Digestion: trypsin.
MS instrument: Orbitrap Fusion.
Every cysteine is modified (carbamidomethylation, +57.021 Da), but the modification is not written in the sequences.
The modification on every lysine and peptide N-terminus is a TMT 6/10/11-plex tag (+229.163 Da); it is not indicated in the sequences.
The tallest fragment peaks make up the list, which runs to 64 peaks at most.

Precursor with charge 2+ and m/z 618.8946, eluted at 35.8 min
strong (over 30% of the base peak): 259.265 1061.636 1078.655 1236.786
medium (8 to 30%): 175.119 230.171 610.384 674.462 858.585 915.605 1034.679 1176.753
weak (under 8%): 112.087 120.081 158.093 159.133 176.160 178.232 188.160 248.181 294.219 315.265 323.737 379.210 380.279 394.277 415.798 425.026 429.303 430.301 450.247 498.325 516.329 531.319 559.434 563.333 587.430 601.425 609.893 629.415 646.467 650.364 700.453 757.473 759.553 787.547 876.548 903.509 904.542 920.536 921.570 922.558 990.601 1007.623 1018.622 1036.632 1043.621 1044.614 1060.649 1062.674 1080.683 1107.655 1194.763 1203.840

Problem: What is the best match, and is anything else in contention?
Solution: KSIAGFR
ID confidence: confident

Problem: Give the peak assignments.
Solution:
  112.087 imm R-NH3
  120.081 imm F
  158.093 y1-NH3
  175.119 y1
  230.171 intact tag
  379.210 y3
  450.247 y4
  559.434 a1
  563.333 y5
  587.430 b1
  609.893 precursor-H2O(2+)
  610.384 precursor-NH3(2+)
  646.467 a2
  650.364 y6
  674.462 b2
  759.553 a3
  787.547 b3
  858.585 b4
  915.605 b5
  1034.679 a6
  1062.674 b6
  1236.786 precursor